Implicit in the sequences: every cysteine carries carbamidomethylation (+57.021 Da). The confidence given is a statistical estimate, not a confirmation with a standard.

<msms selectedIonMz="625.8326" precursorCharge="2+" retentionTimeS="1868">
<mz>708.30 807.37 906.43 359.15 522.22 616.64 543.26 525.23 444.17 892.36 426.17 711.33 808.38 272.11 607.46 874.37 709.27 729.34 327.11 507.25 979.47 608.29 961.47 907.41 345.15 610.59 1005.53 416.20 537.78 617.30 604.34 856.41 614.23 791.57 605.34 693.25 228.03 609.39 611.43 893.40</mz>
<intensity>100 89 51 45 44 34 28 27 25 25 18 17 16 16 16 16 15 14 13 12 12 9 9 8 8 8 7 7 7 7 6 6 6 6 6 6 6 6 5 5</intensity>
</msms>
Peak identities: [(228.03, "b3-H2O"), (272.11, "y2"), (327.11, "b4-H2O"), (345.15, "b4"), (359.15, "y3"), (416.20, "a5"), (426.17, "b5-H2O"), (444.17, "b5"), (522.22, "y4"), (525.23, "b6-H2O"), (537.78, "y9-H2O++"), (543.26, "b6"), (616.64, "precursor-H2O++"), (708.30, "y5"), (709.27, "y5 M+1"), (711.33, "b7-H2O"), (729.34, "b7"), (807.37, "y6"), (808.38, "y6 M+1"), (874.37, "b8-H2O"), (892.36, "b8"), (893.40, "b8 M+1"), (906.43, "y7"), (907.41, "y7 M+1"), (961.47, "b9-H2O"), (979.47, "b9"), (1005.53, "y8")]
Top candidate: TGSVVVWYSPR (high)
Modifications: none | Theoretical neutral mass: 1249.6455 Da | Precursor mass error: +4.1 ppm | Matched intensity: 87% | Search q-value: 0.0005 | From protein: Manganese-exporting P-type ATPase (ctpC, P9WPT5) | Protein positions: 49-59 | Observed mass: 1249.651 Da

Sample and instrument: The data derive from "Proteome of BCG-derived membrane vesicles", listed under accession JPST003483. In terms of species, the sample is from Mycobacterium tuberculosis variant bovis BCG. Conditions of this sample: strain: BCG; material: membrane vesicles; extract: SDS-PAGE in-gel tryptic digest. The proteins were cleaved with trypsin. The instrument in this experiment was LTQ Orbitrap Velos Pro. Fragment masses are of low resolution, good to about 0.5 m/z.